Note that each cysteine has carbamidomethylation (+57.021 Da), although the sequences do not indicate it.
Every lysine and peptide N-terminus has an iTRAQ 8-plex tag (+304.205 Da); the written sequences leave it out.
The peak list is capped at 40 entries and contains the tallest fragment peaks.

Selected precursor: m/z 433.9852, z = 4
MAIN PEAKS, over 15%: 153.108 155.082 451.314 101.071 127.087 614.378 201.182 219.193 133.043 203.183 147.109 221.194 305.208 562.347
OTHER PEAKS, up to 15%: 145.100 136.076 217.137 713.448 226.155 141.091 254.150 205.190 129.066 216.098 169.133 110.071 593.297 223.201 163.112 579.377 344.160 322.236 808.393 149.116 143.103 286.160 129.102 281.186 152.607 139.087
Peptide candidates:
#1 QCSQQAFQK - 0.90
Modified residues: only the fixed ones; Calculated monoisotopic mass: 1731.9188 Da; Error: -4.1 ppm; Backbone bonds with an ion: 4 of 8; Neutral mass: 1731.912 Da; Residues the ladder does not order: Q1-C2, S3-Q4, Q5-F7
What each peak is: 101.071 is Imm-Q | 133.043 is Imm-C(cam) | 451.314 is y1 | 562.347 is y2-NH3 | 579.377 is y2 | 593.297 is b2 | 808.393 is b4

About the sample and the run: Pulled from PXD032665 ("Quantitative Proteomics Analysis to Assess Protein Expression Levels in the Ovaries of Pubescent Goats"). Species sampled: Capra hircus. Experimental condition: strain: Anhui white goat; material: ovary; itraq mix: prepubertal and pubertal ovaries. Digestion protease: trypsin. Data were collected on Q Exactive HF.